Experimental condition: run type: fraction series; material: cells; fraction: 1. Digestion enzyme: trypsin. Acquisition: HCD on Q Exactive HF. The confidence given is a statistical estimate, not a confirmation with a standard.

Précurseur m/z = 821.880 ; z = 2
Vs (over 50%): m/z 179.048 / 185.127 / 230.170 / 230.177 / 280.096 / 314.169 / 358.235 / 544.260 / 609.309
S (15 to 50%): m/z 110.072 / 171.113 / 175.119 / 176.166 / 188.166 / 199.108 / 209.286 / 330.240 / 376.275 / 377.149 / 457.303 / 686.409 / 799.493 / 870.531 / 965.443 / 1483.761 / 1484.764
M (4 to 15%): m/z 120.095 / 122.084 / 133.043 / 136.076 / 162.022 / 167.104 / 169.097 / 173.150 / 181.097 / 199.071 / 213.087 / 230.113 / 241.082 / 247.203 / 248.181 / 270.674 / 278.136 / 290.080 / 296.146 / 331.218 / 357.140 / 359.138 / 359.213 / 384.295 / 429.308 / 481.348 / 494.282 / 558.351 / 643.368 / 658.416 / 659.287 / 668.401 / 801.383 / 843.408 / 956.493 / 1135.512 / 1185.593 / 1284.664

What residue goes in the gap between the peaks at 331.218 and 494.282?
The gap amounts to 163.064; the matching residue is tyrosine (Y) at residue mass 163.063.

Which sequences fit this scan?
[+229.1629]-TYDPSGDSTLPTC[+57.0215], very strong

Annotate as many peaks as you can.
imm(C(cam))	133.043
imm(Y)	136.076
y1	179.048
intact tag	230.170
y2	280.096
b1	331.218
int(DPSG)	357.140
y3-H2O	359.138
y3	377.149
b2	494.282
b3	609.309
b7	965.443
b9-H2O	1135.512